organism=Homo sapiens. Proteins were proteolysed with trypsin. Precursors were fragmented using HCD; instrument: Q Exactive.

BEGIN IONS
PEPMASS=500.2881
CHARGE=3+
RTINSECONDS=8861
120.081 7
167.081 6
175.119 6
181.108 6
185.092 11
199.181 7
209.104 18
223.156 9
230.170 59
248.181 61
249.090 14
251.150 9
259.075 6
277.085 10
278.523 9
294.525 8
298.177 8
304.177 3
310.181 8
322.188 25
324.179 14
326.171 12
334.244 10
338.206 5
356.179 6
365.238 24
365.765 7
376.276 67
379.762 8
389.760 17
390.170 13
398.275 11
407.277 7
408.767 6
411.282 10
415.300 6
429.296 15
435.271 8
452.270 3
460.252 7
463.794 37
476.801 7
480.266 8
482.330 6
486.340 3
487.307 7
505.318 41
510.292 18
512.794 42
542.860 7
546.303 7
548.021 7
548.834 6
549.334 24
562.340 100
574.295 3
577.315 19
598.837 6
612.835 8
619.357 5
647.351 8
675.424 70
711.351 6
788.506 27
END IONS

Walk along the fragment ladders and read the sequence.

Precursor at m/z 500.2881 and 3+, hence neutral mass 1497.842 Da.

y series, read from the C-terminus, beginning at water plus a proton (19.018):
y1 376.276: +357.258 = K(+229.16)
y2 505.318: +129.042 = E
y3 562.340: +57.022 = G
y4 675.424: +113.084 = L/I
y5 788.506: +113.082 = L/I
From the end of the y ladder to the whole peptide (MH+): 710.34 = a gap (residues unknown)

Beginning at a proton (1.007), read the b ions from the N-terminus:
b2 277.085: +276.078 = perhaps E + M(+15.99) (order unknown)
b3 390.170: +113.085 = L/I
b5 574.295: +184.125 = perhaps A + L/I (order unknown)
b6 711.351: +137.056 = H

The steps fix <276.078>L<184.125>HLLGEK[+229.1629], where a mass stands for residues that they leave open. Read L as L or I.

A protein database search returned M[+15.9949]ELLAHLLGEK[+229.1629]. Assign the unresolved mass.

276.078 = M[+15.9949]E (calculated 276.078)
184.125 = LA (calculated 184.121)
Whole peptide: calculated 1497.843 Da, measured 1497.842.

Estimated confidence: confident, 99%
Annotated peaks: y3 562.34, y4 675.42, y1 376.28, whole tag 230.17, y2 505.32, y5 788.51, int LAH 322.19, b5-CH4SO 510.29, a2 249.09, b3 390.17, b3-CH4SO 326.17, b2 277.09, b6-CH4SO 647.35, int LLAH 435.27, y2-H2O 487.31, b2-H2O 259.08, b6 711.35, b6++ 356.18, b5 574.30